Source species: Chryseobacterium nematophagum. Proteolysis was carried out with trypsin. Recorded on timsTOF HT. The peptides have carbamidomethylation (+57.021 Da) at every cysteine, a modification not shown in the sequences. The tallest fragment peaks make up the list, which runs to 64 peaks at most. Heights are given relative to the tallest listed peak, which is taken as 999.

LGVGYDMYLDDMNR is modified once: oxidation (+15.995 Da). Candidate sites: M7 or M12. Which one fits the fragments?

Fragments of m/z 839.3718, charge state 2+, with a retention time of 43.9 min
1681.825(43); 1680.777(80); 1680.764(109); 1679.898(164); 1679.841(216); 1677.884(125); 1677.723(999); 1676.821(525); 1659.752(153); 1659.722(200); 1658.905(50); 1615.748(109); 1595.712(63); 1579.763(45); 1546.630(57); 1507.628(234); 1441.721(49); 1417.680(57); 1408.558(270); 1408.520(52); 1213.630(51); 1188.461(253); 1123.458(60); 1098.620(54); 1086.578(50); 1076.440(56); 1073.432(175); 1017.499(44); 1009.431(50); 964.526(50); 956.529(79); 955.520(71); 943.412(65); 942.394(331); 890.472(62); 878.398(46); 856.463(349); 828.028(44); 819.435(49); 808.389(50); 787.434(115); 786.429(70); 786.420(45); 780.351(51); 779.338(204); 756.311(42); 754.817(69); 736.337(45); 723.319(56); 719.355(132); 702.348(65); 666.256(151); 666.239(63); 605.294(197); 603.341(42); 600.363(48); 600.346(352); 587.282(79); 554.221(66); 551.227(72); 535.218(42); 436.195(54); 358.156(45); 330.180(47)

M12 is the modified position, so the peptide reads LGVGYDMYLDDM(+15.99)NR. Evidence: y5 at 666.256, y6 at 779.338 and y7 at 942.394. Fits M12. Does not fit M7.

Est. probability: 0.99
Explained peaks: y3 (436.195); y4 (551.227); y5 (666.256); y6 (779.338); y7 (942.394); y8 (1073.432); y9 (1188.461); y11 (1408.558); y12 (1507.628); b6 (605.294); b7 (736.337); y7-CH4SO (878.398); y13-H2O (1546.630); b6-H2O (587.282); precursor (1677.723)